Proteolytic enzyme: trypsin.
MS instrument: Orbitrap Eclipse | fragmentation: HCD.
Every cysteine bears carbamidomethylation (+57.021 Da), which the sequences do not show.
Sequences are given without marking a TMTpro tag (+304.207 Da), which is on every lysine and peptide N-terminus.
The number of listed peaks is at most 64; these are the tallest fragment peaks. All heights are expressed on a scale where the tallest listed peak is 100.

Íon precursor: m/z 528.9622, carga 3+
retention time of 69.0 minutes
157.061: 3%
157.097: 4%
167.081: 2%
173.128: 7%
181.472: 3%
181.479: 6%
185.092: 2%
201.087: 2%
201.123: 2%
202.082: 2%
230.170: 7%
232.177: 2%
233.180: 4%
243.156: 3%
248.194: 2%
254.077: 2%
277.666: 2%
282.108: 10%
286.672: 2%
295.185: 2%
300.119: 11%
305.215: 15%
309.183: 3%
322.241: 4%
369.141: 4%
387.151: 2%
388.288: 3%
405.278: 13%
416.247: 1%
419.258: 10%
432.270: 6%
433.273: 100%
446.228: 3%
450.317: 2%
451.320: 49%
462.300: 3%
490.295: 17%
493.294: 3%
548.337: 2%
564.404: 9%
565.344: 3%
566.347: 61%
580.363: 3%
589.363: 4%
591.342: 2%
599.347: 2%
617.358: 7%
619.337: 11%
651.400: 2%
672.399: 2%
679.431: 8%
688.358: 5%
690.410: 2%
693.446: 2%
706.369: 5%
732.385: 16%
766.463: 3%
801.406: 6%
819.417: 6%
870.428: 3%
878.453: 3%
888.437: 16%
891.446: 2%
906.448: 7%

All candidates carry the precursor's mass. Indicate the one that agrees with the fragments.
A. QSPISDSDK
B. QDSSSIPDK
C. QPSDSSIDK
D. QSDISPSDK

C. Totals of matched b and y ions: 4 for A, 3 for B, 9 for C and 3 for D.

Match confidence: 0.99
Fragment assignments: {"b1": 433.273, "y2": 566.347, "y1": 451.320, "b6-H2O": 888.437, "b4": 732.385, "tag ion": 305.215, "a1": 405.278, "internal-PSD": 300.119, "internal-PSD-H2O": 282.108, "y3": 679.431, "b6": 906.448, "internal-SI-CO": 173.128, "b3": 617.358, "b5-H2O": 801.406, "b5": 819.417, "a3": 589.363, "internal-PS-CO": 157.097, "a6": 878.453, "y4": 766.463, "internal-SI": 201.123, "internal-PS-H2O": 167.081, "internal-PS": 185.092, "y2-H2O": 548.337, "internal-PSDS": 387.151, "b3-H2O": 599.347}